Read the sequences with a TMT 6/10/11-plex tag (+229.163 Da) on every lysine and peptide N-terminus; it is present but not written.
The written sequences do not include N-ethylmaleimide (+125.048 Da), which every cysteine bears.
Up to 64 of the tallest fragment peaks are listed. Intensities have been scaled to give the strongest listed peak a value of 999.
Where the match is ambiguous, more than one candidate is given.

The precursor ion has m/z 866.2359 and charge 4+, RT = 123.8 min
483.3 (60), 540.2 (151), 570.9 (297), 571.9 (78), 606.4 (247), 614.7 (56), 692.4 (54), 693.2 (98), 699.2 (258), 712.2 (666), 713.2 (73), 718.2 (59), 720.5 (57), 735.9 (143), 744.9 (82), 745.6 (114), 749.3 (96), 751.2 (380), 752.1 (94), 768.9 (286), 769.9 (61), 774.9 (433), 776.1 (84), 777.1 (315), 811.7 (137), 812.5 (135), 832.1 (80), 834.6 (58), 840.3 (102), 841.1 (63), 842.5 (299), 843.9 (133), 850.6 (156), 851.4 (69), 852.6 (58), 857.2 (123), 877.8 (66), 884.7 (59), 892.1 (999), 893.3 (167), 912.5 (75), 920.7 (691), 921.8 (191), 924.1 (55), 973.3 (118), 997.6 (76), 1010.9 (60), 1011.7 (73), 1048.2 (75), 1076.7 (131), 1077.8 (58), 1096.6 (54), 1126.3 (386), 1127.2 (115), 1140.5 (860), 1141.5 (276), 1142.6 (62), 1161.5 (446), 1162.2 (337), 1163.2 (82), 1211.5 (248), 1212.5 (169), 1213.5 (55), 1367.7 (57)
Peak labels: y5 692.4, y6 +G 749.3, y9 +PFM(ox) 1140.5, y9^2+ 570.9, y10 +A 1211.5, y10^2+ 606.4, y12 +GV 1367.7, y15^2+ +PGT 811.7, y16^2+ +G 840.3, b9^2+ 720.5, b10^2+ +I 777.1, b11^2+ +M 842.5, b12^2+ +V 892.1, b13^2+ +G 920.7, b15^2+ +PG 997.6, b16^2+ +T 1048.2, b17^2+ +G 1076.7, b18^2+ +V 1126.3, b19^2+ +A 1161.5, y9 isotope 1141.5, y10 isotope 1212.5
Top candidate: LPFKPTTPVIMVGPGTGVAPFM(ox)GFIQER (strong)
Molecular formula: C156[13C]8H259N35[15N]2O40S2; Calculated monoisotopic mass: 3460.9021 Da; Error: +3.6 ppm; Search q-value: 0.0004; Taxon: Mus musculus

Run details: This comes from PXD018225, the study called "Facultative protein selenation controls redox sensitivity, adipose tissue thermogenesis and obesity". The sample originates from Mus musculus. The digesting enzyme was trypsin. Measured on LTQ Orbitrap Velos (CID). Fragment m/z values are accurate only to about 0.5.